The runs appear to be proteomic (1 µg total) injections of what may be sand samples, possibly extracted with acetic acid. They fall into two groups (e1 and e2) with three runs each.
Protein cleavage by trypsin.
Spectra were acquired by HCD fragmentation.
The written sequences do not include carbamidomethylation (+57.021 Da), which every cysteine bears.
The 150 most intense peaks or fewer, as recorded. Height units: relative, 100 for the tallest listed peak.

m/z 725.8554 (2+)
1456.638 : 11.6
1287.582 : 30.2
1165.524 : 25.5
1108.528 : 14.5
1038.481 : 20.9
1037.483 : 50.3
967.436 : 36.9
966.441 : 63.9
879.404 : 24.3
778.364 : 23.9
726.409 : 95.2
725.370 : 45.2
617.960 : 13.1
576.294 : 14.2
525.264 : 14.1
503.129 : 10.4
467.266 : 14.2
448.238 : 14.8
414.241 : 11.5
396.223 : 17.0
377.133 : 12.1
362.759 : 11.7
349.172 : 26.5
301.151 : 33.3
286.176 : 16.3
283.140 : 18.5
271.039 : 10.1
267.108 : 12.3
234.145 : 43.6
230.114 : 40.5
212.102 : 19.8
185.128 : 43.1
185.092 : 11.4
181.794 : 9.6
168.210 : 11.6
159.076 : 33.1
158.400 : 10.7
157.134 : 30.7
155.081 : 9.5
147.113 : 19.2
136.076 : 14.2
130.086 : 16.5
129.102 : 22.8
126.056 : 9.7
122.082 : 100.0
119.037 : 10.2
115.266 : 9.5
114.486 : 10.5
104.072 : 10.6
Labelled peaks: y1-H2O 129.10, y1-NH3 130.09, y1 147.11, a2 157.13, int(TG) 159.08, b2 185.13, int(ATG-H2O) 212.10, int(ATG) 230.11, y2 234.15, b3 286.18, int(ATGA) 301.15, y3 349.17, b5-H2O 396.22, b5 414.24, y4 448.24, b6-H2O 467.27, y5 576.29, y7 778.36, y8 879.40, y9 966.44, y9 isotope 967.44, y10 1037.48, y10 isotope 1038.48, y11 1108.53, y12 1165.52, b14-NH3 1287.58
Likeliest peptide: LATGAASTSDQVDSK
Reliability: 0.99
PTMs: none
Formula: C58H99N17O26
Monoisotopic mass: 1449.6947 Da
Precursor mass error: +1.1 ppm
Share of listed intensity explained: 60%
Backbone bonds with an ion: 12 of 14
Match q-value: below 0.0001
Order taken from the database: L1-A2, S9-D10